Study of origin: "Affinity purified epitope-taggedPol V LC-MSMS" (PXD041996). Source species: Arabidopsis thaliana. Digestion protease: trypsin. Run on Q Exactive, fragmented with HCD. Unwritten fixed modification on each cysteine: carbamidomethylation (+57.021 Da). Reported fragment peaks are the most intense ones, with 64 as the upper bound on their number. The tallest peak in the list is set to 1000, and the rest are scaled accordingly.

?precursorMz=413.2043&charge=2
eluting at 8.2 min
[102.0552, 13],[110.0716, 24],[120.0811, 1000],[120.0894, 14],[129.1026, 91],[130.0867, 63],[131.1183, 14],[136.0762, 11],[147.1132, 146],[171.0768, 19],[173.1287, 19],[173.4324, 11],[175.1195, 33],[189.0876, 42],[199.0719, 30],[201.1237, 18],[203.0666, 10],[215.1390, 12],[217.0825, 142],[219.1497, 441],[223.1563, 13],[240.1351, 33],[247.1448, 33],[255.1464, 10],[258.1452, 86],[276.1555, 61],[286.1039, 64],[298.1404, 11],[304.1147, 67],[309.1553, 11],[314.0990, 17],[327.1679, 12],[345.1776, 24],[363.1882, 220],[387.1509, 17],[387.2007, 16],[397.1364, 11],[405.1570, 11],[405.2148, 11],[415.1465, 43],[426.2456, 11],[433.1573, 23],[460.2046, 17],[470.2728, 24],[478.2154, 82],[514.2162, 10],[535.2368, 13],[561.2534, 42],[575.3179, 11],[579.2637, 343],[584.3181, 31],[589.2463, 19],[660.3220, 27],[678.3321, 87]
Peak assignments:
  147.11 y1 +K
  276.16 y2 +E
  363.19 y3 +S
  478.22 y4 +D
  579.26 y5 +T
  678.33 y6 +V
  247.14 b2 +FV
  129.10 y1-H2O
  130.09 y1-NH3
  258.15 y2-H2O
  345.18 y3-H2O
  460.20 y4-H2O
  561.25 y5-H2O
  660.32 y6-H2O
  219.15 a2
  173.13 internal-VT-CO
  189.09 internal-TD-CO
  199.07 internal-TD-H2O
  201.12 internal-VT
  203.07 internal-DS
  217.08 internal-TD
  286.10 internal-TDS-H2O
  304.11 internal-TDS
  433.16 internal-TDSE
  102.06 Imm-E
  120.08 Imm-F
Interpretation: FVTDSEK
Confidence: very strong, 99%
Elemental formula: C36H56N8O14
Mass error: +3.0 ppm
Matched intensity: 87%
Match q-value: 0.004
Peptide ends: one end was not made by the enzyme